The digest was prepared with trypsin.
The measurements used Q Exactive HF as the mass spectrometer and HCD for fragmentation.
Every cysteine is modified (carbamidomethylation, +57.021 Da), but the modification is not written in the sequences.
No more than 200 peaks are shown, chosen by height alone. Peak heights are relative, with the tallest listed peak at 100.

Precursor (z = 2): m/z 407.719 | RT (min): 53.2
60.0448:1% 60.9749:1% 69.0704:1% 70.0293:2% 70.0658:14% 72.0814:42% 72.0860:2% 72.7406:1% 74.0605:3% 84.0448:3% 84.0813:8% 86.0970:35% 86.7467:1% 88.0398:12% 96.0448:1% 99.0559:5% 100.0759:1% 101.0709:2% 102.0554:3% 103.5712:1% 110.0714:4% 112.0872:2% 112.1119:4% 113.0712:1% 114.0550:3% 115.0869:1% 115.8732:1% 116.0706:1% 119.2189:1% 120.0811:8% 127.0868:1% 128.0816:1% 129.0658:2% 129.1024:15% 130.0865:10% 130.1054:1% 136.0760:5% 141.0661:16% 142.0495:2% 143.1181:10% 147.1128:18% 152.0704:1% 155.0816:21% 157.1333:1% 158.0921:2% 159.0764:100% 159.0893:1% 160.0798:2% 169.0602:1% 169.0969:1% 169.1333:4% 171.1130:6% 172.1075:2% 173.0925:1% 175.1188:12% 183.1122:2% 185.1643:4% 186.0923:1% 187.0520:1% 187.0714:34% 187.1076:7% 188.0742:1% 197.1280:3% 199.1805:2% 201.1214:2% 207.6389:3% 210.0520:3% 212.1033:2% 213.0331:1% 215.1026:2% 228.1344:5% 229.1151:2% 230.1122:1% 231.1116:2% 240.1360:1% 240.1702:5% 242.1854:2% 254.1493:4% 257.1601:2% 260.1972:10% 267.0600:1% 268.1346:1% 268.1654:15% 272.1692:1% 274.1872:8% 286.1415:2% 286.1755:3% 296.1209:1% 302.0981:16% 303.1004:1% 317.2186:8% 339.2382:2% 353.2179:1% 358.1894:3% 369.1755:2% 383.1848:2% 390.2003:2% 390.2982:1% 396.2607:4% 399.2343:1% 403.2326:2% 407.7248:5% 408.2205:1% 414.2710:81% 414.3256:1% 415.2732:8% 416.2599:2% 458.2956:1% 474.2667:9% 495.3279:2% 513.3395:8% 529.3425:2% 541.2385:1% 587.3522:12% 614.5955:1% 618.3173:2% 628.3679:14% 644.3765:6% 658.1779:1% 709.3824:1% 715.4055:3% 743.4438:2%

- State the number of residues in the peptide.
  It has 8 residues.

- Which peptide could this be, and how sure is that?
  1) DADVPGLK, 99%

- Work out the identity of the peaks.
  159.0764 is a_2; 414.2710 is y_4; 72.0814 is imm. V; 86.0970 is imm. L/I; 187.0714 is b_2; 155.0816 is int. PG; 147.1128 is y_1; 302.0981 is b_3; 268.1654 is int. PGL; 129.1024 is y_1-H2O; 628.3679 is y_6; 70.0658 is imm. P; 88.0398 is a_1; 143.1181 is int. GL-CO; 130.0865 is y_1-NH3; 260.1972 is y_2; 513.3395 is y_5; 317.2186 is y_3; 415.2732 is y_4 isotope; 84.0813 is imm. K-NH3; 187.1076 is int. DV-CO; 171.1130 is int. GL; 254.1493 is int. VPG; 169.1333 is int. VP-CO; 396.2607 is y_4-H2O; 197.1280 is int. VP; 207.6389 is y_4++; 160.0798 is a_2 isotope; 286.1415 is int. ADV; 369.1755 is int. DVPG; 242.1854 is y_2-H2O; 215.1026 is int. DV; 169.0602 is b_2-H2O; 303.1004 is b_3 isotope; 188.0742 is b_2 isotope; 127.0868 is int. PG-CO; 130.1054 is y_1-H2O isotope